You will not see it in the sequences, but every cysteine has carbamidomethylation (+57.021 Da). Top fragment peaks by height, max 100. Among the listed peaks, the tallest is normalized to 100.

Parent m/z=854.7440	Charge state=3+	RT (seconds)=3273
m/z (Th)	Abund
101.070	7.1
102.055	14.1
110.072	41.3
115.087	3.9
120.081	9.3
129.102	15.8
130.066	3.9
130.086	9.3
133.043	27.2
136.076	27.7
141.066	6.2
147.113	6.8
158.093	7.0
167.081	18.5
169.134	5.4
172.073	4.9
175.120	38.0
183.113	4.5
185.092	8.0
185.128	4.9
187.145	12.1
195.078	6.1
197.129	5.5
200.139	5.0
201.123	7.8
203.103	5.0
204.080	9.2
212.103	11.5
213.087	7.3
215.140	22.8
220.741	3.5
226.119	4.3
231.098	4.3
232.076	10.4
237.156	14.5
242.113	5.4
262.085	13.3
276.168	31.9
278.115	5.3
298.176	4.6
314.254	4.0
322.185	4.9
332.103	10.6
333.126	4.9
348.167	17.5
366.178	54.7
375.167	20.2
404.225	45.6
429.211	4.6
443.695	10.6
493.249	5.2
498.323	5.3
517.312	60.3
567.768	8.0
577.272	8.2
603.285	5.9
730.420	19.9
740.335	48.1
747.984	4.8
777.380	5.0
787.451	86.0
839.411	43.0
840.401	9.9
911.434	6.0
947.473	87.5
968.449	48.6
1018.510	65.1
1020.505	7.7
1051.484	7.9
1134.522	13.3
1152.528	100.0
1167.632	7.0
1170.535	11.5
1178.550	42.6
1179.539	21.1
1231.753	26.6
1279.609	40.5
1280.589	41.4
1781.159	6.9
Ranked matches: {"DIHPNYVETTITCACGNVIQTR": "99%"}
Chemical formula: C107H172N32O37S2 | Calculated monoisotopic mass: 2561.2003 Da | Intensity explained: 78% | Cleavages seen: 16 of 21 | Protein match: Large ribosomal subunit protein bL31 (rpmE, A0AA87NNQ2) | Neutral mass: 2561.210 Da
Peak identities:
* 101.070 = imm. Q
* 102.055 = imm. E
* 110.072 = imm. H
* 133.043 = imm. C(cam)
* 136.076 = imm. Y
* 158.093 = y1-NH3+
* 172.073 = GN internal
* 175.120 = y1+
* 185.092 = TT-H2O internal
* 187.145 = TI-CO internal
* 197.129 = TI-H2O internal
* 201.123 = a2+
* 203.103 = TT internal
* 204.080 = CA-CO internal
* 212.103 = PN internal
* 213.087 = ET-H2O internal
* 215.140 = TI internal
* 231.098 = ET internal
* 232.076 = CA internal
* 262.085 = TC internal
* 276.168 = y2+
* 278.115 = NY internal
* 332.103 = CGN internal
* 333.126 = TCA internal
* 348.167 = b3-H2O+
* 366.178 = b3+
* 375.167 = PNY internal
* 404.225 = y3+
* 517.312 = y4+
* 577.272 = b5+
* 730.420 = y6+
* 740.335 = b6+
* 787.451 = y7+
* 839.411 = b7+
* 947.473 = y8+
* 968.449 = b8+
* 1018.510 = y9+
* 1051.484 = b9-H2O+
* 1152.528 = b10-H2O+
* 1170.535 = b10+
* 1178.550 = y10+
* 1279.609 = y11+

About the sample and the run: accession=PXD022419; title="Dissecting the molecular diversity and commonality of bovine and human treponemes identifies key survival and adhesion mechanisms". Enzyme: trypsin. Instrument for these spectra: Q Exactive.